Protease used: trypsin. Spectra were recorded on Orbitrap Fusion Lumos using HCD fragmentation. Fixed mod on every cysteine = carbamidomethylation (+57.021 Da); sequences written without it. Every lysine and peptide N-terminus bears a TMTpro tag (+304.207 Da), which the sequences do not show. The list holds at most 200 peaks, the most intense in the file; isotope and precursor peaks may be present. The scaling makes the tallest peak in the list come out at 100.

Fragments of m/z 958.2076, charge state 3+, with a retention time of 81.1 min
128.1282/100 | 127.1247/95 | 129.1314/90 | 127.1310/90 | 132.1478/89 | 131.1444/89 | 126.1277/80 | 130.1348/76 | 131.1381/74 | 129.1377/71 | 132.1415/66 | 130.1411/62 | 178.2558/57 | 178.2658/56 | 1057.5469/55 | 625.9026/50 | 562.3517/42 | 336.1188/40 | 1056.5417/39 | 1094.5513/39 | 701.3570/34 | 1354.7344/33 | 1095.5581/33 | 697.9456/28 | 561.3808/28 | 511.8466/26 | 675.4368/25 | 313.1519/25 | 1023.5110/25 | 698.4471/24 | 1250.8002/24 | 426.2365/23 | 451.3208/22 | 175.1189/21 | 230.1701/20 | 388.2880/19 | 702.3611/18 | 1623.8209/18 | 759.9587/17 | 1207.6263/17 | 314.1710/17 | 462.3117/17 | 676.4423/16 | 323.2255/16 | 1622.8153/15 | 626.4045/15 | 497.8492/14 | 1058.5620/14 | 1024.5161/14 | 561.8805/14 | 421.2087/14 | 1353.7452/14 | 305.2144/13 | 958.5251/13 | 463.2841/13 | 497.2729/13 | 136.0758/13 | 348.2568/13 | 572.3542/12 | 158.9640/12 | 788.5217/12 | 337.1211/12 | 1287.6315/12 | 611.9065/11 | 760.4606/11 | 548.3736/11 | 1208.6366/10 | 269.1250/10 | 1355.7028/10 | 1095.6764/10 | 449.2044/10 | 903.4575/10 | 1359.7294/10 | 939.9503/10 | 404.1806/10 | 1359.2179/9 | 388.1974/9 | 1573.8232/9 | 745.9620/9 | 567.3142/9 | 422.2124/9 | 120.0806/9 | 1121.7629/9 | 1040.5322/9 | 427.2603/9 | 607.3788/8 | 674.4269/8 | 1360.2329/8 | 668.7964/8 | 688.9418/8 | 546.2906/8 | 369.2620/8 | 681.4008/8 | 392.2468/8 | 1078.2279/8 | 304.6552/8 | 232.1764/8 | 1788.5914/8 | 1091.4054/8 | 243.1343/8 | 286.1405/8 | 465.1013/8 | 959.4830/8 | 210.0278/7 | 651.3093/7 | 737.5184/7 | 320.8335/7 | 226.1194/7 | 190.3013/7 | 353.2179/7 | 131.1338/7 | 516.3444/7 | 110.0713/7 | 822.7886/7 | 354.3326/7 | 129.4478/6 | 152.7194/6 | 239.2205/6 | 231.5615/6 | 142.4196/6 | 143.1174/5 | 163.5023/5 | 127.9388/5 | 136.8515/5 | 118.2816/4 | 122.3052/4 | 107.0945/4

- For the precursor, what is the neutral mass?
  The m/z less the proton mass (1.00728), all multiplied by 3, is 2871.601 Da.

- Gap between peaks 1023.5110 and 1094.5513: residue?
  Delta = 71.0403; match: alanine (A) (residue mass 71.0371).

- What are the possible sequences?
  #1 KVSVVEPGNFIAATSLYSPER (prob. 0.99)

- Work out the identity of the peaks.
  y1 (175.1189); y5 (651.3093); y9 (1023.5110); y10 (1094.5513); y11 (1207.6263); y15 (1622.8153); b1 (737.5184); b1++ (369.2620); b3++ (462.3117); b4++ (511.8466); b5 (1121.7629); b5++ (561.3808); b6 (1250.8002); b6++ (625.9026); b7++ (674.4269); b9++ (759.9587); int(PGN) (269.1250); imm. F (120.0806); imm. Y (136.0758); whole tag (305.2144); reporter (126.1277); reporter (127.1247); reporter (127.1310); reporter (128.1282); reporter (129.1314); reporter (129.1377); reporter (130.1348); reporter (130.1411); reporter (131.1338); reporter (131.1381); reporter (131.1444); reporter (132.1415); reporter (132.1478); b5++ iso1 (561.8805); b6++ iso1 (626.4045); b9++ iso1 (760.4606); y9 iso1 (1024.5161); y10 iso1 (1095.5581); y11 iso1 (1208.6366); y15 iso1 (1623.8209)

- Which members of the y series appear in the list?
  y1, y5, y9, y10, y11 and y15.

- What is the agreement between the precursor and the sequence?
  By calculation the m/z is 958.2070, which means an error of +0.6 ppm.